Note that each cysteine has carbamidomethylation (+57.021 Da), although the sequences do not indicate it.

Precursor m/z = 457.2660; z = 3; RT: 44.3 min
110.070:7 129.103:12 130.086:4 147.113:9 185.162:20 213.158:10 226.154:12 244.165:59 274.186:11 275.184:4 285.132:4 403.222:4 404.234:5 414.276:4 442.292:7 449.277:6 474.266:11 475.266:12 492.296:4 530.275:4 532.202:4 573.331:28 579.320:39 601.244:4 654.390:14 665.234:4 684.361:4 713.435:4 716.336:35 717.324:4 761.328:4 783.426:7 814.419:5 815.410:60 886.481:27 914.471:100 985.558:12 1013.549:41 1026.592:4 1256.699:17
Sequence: IVMELRADVVPK (secure)
Calculated monoisotopic mass: 1368.7799 Da; Precursor mass error: -2.7 ppm; Share of listed intensity explained: 31%; Bonds covered: 6 of 11; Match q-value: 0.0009; Order not fixed by the main ion series: L5-V10
What each peak is:
ion	m/z
y1	147.113
y2	244.165
y8²⁺	449.277
y9	1026.592
y10²⁺	579.320
y11	1256.699
b2	213.158
y1-H2O	129.103
y1-NH3	130.086
y2-H2O	226.154
a2	185.162
int. MELR	530.275

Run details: In terms of species, the sample is from Cyprinus carpio. The sample: material: skin mucus; treatment: Ichthyophthirius multifiliis exposure by cohabitation; time: 1 day post-exposure; group: exposed 1 day. Proteolysis: trypsin. The peptides were measured on TripleTOF 5600.